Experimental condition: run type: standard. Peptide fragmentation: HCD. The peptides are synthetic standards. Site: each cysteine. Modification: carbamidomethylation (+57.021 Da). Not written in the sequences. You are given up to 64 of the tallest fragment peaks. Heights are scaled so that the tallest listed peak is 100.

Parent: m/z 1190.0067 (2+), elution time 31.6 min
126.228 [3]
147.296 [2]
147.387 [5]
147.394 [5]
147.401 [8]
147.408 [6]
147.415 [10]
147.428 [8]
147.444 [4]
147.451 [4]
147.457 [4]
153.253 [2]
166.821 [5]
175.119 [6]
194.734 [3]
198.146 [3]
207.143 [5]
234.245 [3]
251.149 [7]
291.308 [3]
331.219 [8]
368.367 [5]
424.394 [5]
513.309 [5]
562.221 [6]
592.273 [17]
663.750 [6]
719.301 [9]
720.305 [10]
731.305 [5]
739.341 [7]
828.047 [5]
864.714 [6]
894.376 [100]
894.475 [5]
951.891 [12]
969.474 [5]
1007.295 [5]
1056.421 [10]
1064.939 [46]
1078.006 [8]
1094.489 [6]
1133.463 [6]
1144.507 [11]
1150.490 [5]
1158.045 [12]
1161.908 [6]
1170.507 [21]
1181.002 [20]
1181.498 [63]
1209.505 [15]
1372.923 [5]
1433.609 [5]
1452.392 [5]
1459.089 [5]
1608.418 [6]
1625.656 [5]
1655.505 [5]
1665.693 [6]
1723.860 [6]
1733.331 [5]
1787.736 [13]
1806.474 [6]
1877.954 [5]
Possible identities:
1. LHPEDFPEEDVYCCGAERR (99%)
Mods: only the fixed ones | Elemental formula: C100H147N29O35S2 | Precursor error: -2.8 ppm | Backbone bonds with an ion: 9 of 18 | Precursor neutral mass: 2377.999 Da
Matched peaks:
  175.12 y1
  251.15 b2
  331.22 y2
  592.27 b5
  739.34 b6
  894.38 y14++
  951.89 y15++
  1056.42 y17-NH3++
  1064.94 y17++
  1094.49 b9
  1133.46 y18++
  1170.51 y9
  1181.00 precursor-H2O++
  1181.50 precursor-NH3++
  1209.51 b10
  1787.74 y14